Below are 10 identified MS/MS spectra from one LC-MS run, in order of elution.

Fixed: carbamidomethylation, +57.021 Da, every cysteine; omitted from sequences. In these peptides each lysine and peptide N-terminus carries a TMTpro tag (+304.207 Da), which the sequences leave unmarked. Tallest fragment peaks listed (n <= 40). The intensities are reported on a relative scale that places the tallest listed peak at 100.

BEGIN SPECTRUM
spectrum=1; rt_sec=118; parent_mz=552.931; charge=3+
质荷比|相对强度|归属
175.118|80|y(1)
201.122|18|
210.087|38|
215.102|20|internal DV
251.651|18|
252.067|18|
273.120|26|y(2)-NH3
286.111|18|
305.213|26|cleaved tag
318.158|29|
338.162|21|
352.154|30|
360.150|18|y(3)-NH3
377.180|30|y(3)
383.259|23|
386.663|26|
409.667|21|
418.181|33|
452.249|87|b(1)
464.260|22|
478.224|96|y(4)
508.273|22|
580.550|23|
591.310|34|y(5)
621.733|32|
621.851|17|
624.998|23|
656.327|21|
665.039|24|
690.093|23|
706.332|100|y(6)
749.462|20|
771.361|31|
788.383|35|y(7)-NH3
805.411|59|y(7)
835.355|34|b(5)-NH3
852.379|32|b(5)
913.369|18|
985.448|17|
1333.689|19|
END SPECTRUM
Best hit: M(ox)NNGDVDLTSDR
Conf.: 0.99
Neutral mass: 1655.771 Da

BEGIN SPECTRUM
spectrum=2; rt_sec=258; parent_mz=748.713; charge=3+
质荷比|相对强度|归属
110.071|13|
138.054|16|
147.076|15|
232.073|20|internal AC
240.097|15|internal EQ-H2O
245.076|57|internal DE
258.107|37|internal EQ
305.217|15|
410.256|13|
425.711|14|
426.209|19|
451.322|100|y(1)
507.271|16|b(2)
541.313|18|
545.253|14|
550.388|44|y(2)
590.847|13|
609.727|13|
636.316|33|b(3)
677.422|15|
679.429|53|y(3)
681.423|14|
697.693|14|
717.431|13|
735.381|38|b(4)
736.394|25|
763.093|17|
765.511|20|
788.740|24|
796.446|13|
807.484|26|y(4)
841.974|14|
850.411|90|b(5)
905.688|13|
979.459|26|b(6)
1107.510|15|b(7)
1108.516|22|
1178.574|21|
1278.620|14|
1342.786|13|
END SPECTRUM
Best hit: SDEVDEQVACQEVK
Conf.: 0.99
Neutral mass: 2243.117 Da

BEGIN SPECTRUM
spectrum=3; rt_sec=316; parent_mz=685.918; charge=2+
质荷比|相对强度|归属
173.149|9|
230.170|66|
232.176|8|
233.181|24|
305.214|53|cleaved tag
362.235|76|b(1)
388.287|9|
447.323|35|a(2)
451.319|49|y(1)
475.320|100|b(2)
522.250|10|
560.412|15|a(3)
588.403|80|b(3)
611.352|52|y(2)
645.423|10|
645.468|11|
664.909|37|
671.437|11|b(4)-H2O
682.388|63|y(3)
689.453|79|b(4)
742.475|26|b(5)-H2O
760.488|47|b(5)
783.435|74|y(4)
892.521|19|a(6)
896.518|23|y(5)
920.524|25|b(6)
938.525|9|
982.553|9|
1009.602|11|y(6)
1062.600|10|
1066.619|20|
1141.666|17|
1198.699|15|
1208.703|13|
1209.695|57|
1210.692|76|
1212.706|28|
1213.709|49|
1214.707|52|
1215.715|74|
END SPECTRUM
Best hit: GLLTACK
Conf.: 0.99
Neutral mass: 1369.821 Da

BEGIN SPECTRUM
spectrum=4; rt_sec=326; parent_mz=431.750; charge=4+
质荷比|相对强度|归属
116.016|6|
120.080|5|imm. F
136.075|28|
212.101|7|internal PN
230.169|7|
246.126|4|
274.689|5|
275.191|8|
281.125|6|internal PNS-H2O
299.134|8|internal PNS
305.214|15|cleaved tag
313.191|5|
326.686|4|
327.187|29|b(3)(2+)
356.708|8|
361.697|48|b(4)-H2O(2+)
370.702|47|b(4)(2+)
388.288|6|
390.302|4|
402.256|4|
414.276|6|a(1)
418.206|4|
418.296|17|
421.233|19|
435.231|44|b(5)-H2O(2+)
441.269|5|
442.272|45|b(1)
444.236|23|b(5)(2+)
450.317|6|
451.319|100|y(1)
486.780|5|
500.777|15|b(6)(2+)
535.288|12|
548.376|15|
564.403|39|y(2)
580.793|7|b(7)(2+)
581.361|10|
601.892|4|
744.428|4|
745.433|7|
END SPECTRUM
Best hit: HPNSFICLK
Conf.: 0.99
Neutral mass: 1722.971 Da

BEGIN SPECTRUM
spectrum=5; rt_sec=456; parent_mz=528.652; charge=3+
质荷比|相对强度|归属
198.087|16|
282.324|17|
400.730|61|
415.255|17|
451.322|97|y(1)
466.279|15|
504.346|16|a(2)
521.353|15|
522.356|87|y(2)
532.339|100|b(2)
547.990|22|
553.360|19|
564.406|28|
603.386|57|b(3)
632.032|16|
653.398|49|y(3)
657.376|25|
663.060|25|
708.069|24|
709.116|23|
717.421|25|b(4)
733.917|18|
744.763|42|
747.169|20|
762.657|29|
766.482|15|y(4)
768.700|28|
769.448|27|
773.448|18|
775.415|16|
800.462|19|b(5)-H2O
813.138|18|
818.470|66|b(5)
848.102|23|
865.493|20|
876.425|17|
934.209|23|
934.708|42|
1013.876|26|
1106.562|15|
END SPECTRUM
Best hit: NIANTLMAK
Conf.: 0.99
Neutral mass: 1582.934 Da

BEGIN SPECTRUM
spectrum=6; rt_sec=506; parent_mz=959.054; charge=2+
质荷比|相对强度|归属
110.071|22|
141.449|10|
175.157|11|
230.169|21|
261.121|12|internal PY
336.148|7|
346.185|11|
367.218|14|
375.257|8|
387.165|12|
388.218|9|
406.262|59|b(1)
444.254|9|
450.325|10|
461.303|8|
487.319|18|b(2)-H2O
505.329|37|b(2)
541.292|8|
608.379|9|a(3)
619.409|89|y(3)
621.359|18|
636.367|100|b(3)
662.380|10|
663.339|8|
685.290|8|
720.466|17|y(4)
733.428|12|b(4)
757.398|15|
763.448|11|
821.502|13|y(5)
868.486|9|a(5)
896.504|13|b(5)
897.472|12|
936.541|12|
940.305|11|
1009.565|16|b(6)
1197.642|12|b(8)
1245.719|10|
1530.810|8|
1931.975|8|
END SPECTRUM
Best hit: TVMPYISTTPAK
Conf.: 0.99
Neutral mass: 1916.093 Da

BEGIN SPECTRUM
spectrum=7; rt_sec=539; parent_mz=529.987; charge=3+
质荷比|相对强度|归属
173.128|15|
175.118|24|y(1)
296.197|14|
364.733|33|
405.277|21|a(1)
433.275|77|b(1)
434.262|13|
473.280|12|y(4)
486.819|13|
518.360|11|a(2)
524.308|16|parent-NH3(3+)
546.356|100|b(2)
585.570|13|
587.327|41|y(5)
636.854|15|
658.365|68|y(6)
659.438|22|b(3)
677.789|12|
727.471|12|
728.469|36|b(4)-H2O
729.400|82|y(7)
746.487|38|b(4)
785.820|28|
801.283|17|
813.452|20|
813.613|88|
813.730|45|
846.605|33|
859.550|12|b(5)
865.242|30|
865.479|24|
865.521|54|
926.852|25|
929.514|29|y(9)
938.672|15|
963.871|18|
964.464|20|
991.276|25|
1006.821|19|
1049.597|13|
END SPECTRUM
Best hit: QLLSLAANGIQR
Conf.: 0.99
Neutral mass: 1586.939 Da

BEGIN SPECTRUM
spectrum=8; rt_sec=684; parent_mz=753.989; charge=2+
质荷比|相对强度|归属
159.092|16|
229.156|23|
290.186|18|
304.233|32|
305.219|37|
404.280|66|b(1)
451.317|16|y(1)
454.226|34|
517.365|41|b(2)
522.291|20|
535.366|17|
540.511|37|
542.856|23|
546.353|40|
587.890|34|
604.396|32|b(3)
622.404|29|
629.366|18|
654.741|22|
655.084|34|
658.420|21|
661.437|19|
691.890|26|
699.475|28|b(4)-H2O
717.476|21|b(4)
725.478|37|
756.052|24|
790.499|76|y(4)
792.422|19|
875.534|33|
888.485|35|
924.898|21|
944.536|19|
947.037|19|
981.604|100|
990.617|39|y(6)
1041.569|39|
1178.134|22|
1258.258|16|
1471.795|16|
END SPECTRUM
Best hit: VISLPELK
Conf.: 0.95
Neutral mass: 1505.963 Da

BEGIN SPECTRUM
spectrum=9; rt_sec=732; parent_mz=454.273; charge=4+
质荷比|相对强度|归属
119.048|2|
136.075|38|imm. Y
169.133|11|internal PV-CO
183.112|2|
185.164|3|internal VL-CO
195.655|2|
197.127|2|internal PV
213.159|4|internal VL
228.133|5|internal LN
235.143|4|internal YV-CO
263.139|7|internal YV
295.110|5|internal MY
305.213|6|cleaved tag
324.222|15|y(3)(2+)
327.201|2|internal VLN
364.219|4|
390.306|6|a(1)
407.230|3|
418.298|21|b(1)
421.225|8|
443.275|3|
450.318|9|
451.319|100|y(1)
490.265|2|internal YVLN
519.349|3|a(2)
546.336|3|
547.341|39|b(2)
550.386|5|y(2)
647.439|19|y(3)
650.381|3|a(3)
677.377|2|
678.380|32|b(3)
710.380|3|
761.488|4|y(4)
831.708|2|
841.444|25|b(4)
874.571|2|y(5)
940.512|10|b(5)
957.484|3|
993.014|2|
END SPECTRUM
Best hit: LEMYVLNPVK
Conf.: 0.99
Neutral mass: 1813.063 Da

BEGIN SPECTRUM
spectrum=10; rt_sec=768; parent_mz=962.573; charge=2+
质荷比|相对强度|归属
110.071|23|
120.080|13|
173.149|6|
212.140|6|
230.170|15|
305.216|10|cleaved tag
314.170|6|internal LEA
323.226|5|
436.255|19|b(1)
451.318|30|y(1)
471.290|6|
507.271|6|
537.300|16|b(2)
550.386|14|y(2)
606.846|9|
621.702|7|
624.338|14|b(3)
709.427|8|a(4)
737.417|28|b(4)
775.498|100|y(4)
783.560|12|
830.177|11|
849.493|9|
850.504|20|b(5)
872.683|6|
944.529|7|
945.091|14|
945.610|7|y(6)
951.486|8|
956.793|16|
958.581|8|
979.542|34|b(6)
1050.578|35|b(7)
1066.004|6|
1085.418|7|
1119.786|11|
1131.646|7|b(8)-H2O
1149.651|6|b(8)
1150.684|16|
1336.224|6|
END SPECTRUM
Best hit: MTSILEAVPQVK
Conf.: 0.99
Neutral mass: 1923.131 Da

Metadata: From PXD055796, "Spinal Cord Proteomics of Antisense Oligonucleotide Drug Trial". Organism: Homo sapiens. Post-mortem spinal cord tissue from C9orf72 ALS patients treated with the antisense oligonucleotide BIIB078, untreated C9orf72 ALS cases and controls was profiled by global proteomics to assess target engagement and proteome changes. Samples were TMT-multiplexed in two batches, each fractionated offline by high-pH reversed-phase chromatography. Sample details: run type: fraction series; material: spinal cord tissue; extract: high-pH reversed-phase peptide fraction; fraction: 25. The proteins had been digested by trypsin. Fragmentation by HCD; spectra measured on Orbitrap Astral.